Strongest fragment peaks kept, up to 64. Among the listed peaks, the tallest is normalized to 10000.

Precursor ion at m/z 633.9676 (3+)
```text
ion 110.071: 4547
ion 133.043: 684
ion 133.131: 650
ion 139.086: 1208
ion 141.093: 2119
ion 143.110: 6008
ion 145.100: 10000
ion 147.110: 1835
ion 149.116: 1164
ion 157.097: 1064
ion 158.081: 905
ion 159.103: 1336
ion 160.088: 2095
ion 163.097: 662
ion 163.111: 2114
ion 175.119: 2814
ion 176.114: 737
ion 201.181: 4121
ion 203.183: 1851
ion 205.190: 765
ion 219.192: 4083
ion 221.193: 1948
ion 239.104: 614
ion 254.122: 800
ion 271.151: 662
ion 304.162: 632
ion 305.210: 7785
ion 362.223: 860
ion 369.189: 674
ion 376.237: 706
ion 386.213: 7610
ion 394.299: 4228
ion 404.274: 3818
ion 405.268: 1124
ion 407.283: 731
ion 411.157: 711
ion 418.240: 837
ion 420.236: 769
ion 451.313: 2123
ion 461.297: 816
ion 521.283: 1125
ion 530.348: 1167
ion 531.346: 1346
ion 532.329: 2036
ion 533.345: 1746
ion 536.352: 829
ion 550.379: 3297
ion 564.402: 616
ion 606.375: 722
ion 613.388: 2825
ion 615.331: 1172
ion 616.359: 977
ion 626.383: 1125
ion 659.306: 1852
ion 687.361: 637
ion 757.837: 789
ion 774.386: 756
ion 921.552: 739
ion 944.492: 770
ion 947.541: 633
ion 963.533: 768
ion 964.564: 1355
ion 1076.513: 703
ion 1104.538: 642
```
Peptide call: NRVPYGSLGC[Carbamidomethyl]HGTDPNR
Certainty: almost certain
Mass error: +0.2 ppm | Bond coverage: 8 of 16 | Protein match: Carboxypeptidase A2-like (C7M84_015306, A0A423U9K3) | Position in protein: 265-281 | Precursor neutral mass: 1898.881 Da | Residues the ladder does not order: N1-R2, V3-G6, L8-G9, G12-D14, P15-N16
Peak assignments: {"386.213": "y3", "110.071": "immonium H", "175.119": "y1", "659.306": "y6", "254.122": "b2-NH3", "757.837": "b14++", "944.492": "b9", "774.386": "b7", "133.043": "immonium C(cam)", "369.189": "y3-NH3", "271.151": "b2", "1104.538": "b10", "687.361": "b6"}

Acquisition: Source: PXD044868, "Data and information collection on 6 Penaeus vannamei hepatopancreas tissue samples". The sample was obtained from Penaeus vannamei. Recorded for this sample: material: hepatopancreas; treatment: white spot syndrome virus infection; time: 12 h post infection. Proteins were digested with trypsin. Measured on Q Exactive HF.